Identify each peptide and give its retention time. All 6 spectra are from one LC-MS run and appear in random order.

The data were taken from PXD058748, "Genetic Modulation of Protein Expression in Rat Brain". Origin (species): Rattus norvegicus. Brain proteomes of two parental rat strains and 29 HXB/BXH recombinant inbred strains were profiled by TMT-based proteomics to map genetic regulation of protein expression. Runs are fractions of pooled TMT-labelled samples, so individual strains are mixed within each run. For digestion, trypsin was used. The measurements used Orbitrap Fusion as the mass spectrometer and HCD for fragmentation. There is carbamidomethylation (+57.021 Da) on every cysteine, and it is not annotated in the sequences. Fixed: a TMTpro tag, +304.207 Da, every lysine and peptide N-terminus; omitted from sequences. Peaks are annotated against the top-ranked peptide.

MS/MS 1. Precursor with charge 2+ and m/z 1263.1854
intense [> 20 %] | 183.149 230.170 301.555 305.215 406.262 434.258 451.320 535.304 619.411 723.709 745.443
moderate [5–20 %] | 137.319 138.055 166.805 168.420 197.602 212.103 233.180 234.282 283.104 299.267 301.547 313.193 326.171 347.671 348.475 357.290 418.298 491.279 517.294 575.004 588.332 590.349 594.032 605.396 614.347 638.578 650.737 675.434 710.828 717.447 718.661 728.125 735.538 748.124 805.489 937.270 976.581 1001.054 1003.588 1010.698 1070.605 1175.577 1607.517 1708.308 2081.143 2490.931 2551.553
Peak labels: y1 (451.320), y3 (619.411), y4 (805.489), y6 (1003.588), b1 (434.258), b2 (535.304), b4 (745.443), b7 (1070.605), b2-H2O (517.294), b3-H2O (614.347), a1 (406.262), a4 (717.447), int PID (326.171), tag ion (305.215)
Candidate: ETPLPIDSSMFPTWPAK
How sure: 99%
Other candidates: none
Retention time: 83.1 min

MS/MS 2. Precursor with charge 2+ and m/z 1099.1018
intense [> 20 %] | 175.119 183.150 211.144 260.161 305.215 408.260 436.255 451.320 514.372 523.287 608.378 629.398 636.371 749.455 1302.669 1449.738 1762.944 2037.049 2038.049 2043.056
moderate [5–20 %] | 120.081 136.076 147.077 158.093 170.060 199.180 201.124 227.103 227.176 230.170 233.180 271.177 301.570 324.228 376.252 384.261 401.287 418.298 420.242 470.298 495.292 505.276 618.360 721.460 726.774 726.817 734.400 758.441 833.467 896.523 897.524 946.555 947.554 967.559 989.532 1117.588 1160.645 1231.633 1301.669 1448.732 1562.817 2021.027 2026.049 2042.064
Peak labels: y1 (175.119), y3 (401.287), y4 (514.372), y5 (629.398), y6 (758.441), y11 (1301.669), y12 (1448.732), b1 (436.255), b2 (523.287), b3 (636.371), b4 (749.455), b5 (896.523), b6 (967.559), y1-NH3 (158.093), y2-NH3 (271.177), y3-NH3 (384.261), b2-H2O (505.276), b3-H2O (618.360), a1 (408.260), a2 (495.292), a3 (608.378), a4 (721.460), int LL-CO (199.180), int SL (201.124), int LL (227.176), imm F (120.081), tag ion (305.215), y12 M+1 (1449.738)
Candidate: MSLLFANQTEEDILLR
How sure: 99%
Other candidates: none
Retention time: 83.8 min

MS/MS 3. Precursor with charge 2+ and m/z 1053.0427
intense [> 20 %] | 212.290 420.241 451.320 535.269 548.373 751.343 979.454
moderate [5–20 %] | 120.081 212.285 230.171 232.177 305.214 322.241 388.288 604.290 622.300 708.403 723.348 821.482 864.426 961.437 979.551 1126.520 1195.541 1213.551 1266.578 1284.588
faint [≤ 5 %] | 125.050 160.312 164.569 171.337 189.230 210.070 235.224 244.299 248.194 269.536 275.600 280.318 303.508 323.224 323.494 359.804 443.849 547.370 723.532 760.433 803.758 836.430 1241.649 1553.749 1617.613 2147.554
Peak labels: y1 (451.320), y2 (548.373), y3 (708.403), y4 (821.482), y6 (979.551), y8 (1241.649), b1 (420.241), b2 (535.269), b3 (622.300), b4 (751.343), b5 (864.426), b6 (979.454), b7 (1126.520), b8 (1213.551), b9 (1284.588), b3-H2O (604.290), b6-H2O (961.437), b8-H2O (1195.541), b9-H2O (1266.578), a4 (723.348), a5 (836.430), imm F (120.081), tag ion (305.214)
Candidate: DDSEIDFSALCPK
How sure: 99%
Other candidates: none
Retention time: 60.4 min

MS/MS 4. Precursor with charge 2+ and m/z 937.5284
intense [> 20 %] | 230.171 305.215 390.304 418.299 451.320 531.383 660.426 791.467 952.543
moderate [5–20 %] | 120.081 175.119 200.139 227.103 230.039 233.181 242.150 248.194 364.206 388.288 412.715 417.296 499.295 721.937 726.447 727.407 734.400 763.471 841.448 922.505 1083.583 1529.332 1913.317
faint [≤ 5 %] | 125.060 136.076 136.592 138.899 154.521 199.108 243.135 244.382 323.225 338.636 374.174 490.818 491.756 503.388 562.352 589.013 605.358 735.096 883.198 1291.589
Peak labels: y1 (451.320), y3 (726.447), y5 (952.543), y6 (1083.583), b1 (418.299), b2 (531.383), b3 (660.426), b4 (791.467), b5 (922.505), y2-NH3 (562.352), a1 (390.304), a2 (503.388), a4 (763.471), int PE-CO (199.108), int PE (227.103), int IE (243.135), int IEM (374.174), imm F (120.081), tag ion (305.215)
Candidate: IIEMMPEFQK
How sure: 99%
Other candidates: none
Retention time: 76.2 min

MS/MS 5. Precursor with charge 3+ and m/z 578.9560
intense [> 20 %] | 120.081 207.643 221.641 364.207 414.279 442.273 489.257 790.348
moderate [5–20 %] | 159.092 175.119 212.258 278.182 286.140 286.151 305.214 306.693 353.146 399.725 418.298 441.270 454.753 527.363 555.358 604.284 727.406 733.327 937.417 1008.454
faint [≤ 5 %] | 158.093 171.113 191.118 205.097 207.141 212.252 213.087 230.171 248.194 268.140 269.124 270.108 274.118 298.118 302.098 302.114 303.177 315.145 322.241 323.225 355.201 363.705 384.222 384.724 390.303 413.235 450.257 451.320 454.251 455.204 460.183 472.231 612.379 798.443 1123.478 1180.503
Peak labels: y1 (175.119), y2 (303.177), y3 (489.257), y4 (604.284), y5 (733.327), y6 (790.348), y7 (937.417), y8 (1008.454), y9 (1123.478), y10 (1180.503), b1 (442.273), b1²⁺ (221.641), b2 (555.358), b2²⁺ (278.182), b3 (612.379), b3²⁺ (306.693), b4 (727.406), b4²⁺ (364.207), b5 (798.443), b5²⁺ (399.725), y1-NH3 (158.093), y2-NH3 (286.151), y3-NH3 (472.231), b4-H2O²⁺ (355.201), a1 (414.279), a2 (527.363), int LG (171.113), int FG (205.097), int DW-CO (274.118), int LGD (286.140), int GED (302.098), int DW (302.114), int WQ (315.145), imm F (120.081), imm W (159.092), tag ion (305.214)
Candidate: HLGDAFGEDWQR
How sure: 99%
Other candidates: none
Retention time: 38.3 min

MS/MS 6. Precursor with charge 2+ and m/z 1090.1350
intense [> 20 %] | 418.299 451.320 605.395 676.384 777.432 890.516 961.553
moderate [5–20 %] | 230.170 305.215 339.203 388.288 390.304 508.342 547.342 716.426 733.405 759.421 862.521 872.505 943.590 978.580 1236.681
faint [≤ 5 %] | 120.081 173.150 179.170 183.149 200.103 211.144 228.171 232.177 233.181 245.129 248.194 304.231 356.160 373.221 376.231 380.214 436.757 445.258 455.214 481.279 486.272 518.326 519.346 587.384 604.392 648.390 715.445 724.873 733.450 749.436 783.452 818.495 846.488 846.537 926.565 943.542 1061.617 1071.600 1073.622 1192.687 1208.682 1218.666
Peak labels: y1 (451.320), y2 (508.342), y3 (605.395), y4 (733.450), y5 (846.537), y6 (943.590), b1 (418.299), b2 (547.342), b3 (676.384), b4 (777.432), b5 (890.516), b6 (961.553), b8 (1236.681), y3-H2O (587.384), y4-H2O (715.445), y4-NH3 (716.426), y6-NH3 (926.565), b4-H2O (759.421), b5-H2O (872.505), b6-H2O (943.542), b7-H2O (1071.600), b8-H2O (1218.666), a1 (390.304), a2 (519.346), a3 (648.390), a4 (749.436), a5 (862.521), a8 (1208.682), int PL-CO (183.149), int AQ (200.103), int PL (211.144), int FP (245.129), int PLQ (339.203), int QFPL (486.272), imm F (120.081), tag ion (305.215)
Candidate: LEETLAQFPLQPGK
How sure: 99%
Other candidates: none
Retention time: 76.9 min